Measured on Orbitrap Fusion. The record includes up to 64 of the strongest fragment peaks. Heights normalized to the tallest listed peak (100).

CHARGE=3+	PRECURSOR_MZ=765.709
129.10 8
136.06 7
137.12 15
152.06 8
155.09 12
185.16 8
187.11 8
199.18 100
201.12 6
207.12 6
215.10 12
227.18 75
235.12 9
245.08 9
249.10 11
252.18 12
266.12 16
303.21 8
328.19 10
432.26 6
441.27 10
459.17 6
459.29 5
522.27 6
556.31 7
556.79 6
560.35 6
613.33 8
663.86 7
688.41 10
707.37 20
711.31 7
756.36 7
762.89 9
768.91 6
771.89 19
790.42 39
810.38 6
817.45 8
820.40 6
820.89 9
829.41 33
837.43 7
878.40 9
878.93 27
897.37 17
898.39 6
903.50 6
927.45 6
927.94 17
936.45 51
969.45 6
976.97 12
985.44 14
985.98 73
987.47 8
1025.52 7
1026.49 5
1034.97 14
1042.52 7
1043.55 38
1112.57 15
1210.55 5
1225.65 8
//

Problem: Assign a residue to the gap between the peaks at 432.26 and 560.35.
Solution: The distance between the peaks is 128.09, which fits the residue mass of lysine (K), 128.09.

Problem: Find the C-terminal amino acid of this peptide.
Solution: K, that is, lysine.

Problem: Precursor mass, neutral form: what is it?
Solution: Applying (m/z − 1.00728) × 3 yields 2294.105 Da.

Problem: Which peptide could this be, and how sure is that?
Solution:
  LLVDVDESTLS[Phospho]PEEQKERK (prob. 99%)

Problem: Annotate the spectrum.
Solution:
- 303.21: y2
- 432.26: y3
- 560.35: y4
- 688.41: y5
- 817.45: y6
- 1043.55: y8
- 522.27: y8^2+
- 1210.55: y9
- 756.36: y12^2+
- 878.40: y14^2+
- 927.94: y15^2+
- 985.44: y16^2+
- 1034.97: y17^2+
- 227.18: b2
- 441.27: b4
- 129.10: y1-H2O
- 1025.52: y8-H2O
- 1112.57: y9-H3PO4
- 556.79: y9-H3PO4^2+
- 1225.65: y10-H3PO4
- 613.33: y10-H3PO4^2+
- 663.86: y11-H3PO4^2+
- 707.37: y12-H3PO4^2+
- 771.89: y13-H3PO4^2+
- 829.41: y14-H3PO4^2+
- 878.93: y15-H3PO4^2+
- 936.45: y16-H3PO4^2+
- 985.98: y17-H3PO4^2+
- 1042.52: y18-H3PO4^2+
- 199.18: a2
- 187.11: int(VD-CO)
- 215.10: int(VD)
- 245.08: int(DE)
- 328.19: int(LVD)
- 459.17: int(DVDE)

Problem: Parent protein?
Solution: Splicing factor 3B subunit 1 (SF3B1, O75533), residues 478 to 496.

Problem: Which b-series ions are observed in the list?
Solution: b2 and b4.

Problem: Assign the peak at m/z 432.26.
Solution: m/z 432.26 is labelled y3, which refers to the last 3 residues (ERK), charge 1+.